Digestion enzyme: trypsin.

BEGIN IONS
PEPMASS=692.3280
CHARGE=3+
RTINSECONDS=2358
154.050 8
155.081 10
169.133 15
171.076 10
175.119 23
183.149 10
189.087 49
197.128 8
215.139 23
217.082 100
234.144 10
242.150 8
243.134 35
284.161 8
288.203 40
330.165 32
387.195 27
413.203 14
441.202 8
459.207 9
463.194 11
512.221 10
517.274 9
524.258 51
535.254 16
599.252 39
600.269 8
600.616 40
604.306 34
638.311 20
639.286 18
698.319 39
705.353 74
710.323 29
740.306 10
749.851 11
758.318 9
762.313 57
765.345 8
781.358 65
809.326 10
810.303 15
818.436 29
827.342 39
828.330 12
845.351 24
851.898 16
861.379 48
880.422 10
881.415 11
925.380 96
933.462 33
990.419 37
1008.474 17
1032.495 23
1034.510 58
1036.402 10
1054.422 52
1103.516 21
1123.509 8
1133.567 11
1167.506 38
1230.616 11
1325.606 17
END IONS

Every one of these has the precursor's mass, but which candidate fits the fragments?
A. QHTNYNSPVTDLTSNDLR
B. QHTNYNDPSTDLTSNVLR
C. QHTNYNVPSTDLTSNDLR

Answer: A (QHTNYNSPVTDLTSNDLR). Match counts for b and y ions: 12 for A, 3 for B and 9 for C.

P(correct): 90%
Labelled peaks:
y1	175.119
internal-SPV	284.161
y2	288.203
internal-TDL	330.165
internal-PVTD	413.203
b8-NH3++	463.194
y4	517.274
y5	604.306
y6	705.353
b6-H2O	740.306
b6	758.318
y7	818.436
b7-H2O	827.342
b7-NH3	828.330
b7	845.351
b8-NH3	925.380
y8	933.462
y9	1034.510
y10	1133.567
y11	1230.616